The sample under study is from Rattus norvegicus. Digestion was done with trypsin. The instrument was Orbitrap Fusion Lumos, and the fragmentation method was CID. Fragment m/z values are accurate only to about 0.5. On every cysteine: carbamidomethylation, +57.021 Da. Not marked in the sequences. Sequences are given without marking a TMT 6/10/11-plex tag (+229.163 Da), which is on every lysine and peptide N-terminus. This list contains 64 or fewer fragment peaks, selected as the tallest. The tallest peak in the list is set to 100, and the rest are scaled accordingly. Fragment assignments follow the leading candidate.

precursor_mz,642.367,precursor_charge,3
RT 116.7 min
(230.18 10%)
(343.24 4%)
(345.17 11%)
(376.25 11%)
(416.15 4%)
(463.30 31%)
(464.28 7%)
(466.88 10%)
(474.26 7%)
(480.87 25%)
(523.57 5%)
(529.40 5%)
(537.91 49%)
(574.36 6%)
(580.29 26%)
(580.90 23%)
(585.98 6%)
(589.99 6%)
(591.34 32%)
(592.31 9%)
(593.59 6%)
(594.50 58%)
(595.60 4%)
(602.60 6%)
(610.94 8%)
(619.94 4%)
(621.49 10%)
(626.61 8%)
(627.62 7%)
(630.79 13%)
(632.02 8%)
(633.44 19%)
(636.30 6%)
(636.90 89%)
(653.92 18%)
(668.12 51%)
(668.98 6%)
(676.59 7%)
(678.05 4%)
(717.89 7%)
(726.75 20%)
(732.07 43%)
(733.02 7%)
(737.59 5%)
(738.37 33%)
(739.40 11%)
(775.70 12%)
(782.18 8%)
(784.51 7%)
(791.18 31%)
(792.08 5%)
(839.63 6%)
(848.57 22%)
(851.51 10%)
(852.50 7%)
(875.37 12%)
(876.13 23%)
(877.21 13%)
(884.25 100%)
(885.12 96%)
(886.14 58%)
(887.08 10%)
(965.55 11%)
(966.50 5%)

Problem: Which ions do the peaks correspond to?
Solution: 376.25: y1, 463.30: y2, 591.34: y3, 738.37: y4, 851.51: y5, 965.55: y6, 726.75: y8^2, 791.18: y9^2, 345.17: b1, 474.26: b2, 480.87: b4^2, 537.91: b5^2, 594.50: b6^2, 668.12: b7^2, 732.07: b8^2, 775.70: b9^2, 574.36: y3-17, 782.18: y9-18^2, 464.28: y2 13C, 592.31: y3 13C, 739.40: y4 13C, 852.50: y5 13C, 966.50: y6 13C

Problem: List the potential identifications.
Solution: DEKENLFQSK
Estimated confidence: high, 99%

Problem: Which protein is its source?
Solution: Acyl-coenzyme A amino acid N-acyltransferase 2 (Acnat2, Q5FVR5), residues 38 to 47 (not unique: other genes encoding it, 2).

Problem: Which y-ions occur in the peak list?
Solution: y1, y2, y3, y4, y5, y6, y8 and y9.